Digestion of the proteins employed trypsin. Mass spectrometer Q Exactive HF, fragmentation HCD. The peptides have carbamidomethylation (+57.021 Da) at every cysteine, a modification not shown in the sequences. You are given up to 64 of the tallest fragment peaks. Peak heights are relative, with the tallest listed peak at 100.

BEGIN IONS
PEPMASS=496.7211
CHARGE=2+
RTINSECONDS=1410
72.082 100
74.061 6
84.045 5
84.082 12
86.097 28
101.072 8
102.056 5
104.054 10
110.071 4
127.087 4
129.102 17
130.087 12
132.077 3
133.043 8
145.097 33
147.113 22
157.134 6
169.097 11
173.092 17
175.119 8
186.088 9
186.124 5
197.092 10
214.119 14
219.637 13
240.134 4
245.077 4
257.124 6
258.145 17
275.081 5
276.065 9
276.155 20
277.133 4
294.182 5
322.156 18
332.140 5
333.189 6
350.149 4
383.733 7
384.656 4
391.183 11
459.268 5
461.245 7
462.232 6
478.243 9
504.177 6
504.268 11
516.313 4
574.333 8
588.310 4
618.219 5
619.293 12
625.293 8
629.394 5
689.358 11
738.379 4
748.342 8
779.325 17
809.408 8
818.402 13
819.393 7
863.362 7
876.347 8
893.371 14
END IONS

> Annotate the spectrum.
72.082 = immonium V, 84.045 = immonium E-H2O, 84.082 = immonium K-NH3, 86.097 = immonium L/I, 102.056 = immonium E, 129.102 = y1-H2O, 130.087 = y1-NH3, 133.043 = immonium C(cam), 147.113 = y1, 186.124 = a2, 197.092 = b2-NH3, 214.119 = b2, 245.077 = internal-DE, 258.145 = y2-H2O, 275.081 = internal-NC, 276.065 = internal-CD, 276.155 = y2, 391.183 = y3, 504.177 = internal-CDLD, 504.268 = y4, 619.293 = y5, 779.325 = y6, 876.347 = y7-NH3, 893.371 = y7

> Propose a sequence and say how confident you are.
VNCDLDEK
Reliability: 99%